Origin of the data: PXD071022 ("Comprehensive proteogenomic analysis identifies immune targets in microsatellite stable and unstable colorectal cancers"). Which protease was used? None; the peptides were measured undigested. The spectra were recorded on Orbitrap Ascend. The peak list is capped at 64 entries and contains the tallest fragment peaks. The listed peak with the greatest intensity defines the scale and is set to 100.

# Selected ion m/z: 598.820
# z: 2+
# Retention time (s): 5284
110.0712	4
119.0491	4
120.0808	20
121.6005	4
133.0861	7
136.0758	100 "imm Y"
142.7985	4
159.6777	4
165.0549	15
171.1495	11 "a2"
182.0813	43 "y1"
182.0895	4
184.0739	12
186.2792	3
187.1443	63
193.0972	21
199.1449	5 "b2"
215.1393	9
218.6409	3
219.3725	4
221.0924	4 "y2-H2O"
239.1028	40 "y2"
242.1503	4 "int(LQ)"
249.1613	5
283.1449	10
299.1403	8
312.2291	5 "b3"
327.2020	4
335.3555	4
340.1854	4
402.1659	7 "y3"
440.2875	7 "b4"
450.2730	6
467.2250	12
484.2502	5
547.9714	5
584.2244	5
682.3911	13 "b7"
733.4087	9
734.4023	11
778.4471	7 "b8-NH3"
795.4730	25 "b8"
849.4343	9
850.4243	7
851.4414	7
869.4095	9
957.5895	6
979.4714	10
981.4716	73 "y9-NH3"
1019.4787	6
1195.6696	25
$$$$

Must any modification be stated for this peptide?
None to report.

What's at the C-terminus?
Y, that is, tyrosine.

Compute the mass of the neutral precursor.
1195.625 Da, from (m/z − 1.00728) × 2.

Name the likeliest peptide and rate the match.
VVLQGANLYGY
Match confidence: 99%

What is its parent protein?
Golgi apparatus membrane protein TVP23 homolog B (TVP23B, Q9NYZ1), residues 161 to 171.

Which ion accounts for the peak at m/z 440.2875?
m/z 440.2875, ion b4, the first 4 residues (VVLQ), charge 1+.

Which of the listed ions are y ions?
y1, y2 and y3.